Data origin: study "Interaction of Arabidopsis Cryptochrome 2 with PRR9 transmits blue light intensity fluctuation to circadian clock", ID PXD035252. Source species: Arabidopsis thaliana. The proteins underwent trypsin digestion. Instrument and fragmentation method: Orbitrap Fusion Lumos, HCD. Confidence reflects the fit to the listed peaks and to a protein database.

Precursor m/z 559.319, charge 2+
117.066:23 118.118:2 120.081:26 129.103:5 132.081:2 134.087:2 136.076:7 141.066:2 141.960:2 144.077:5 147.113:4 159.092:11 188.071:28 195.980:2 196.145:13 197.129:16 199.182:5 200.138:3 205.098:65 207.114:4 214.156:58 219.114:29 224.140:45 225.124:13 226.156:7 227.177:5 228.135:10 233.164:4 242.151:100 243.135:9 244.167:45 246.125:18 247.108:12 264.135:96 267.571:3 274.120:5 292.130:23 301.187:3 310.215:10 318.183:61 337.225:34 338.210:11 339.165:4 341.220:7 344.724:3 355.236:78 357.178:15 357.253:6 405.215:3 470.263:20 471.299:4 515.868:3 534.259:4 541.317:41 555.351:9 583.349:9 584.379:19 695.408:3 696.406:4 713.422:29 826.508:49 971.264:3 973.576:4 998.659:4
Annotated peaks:
- y1, 147.11
- y2, 244.17
- y3, 357.25
- y4, 471.30
- y5, 584.38
- y6, 713.42
- y7, 826.51
- y8, 973.58
- b2, 292.13
- b3, 405.22
- b4, 534.26
- y1-H2O, 129.10
- y2-H2O, 226.16
- y6-H2O, 695.41
- b2-H2O, 274.12
- a1, 117.07
- a2, 264.14
- ELN-H2O internal, 339.17
- LNL internal, 341.22
- ELN internal, 357.18
- LELN internal, 470.26
- imm. F, 120.08
Rank 1: (+57.02)-SFLELNLPK
Probability correct: 85%
Mods: carbamidomethylation on the N-terminus
Molecular formula: C52H84N12O15
Calculated monoisotopic mass: 1116.6179 Da
Intensity explained: 35%
Bond coverage: 8 of 8
Neutral mass: 1116.623 Da
Order not fixed by the main ion series: none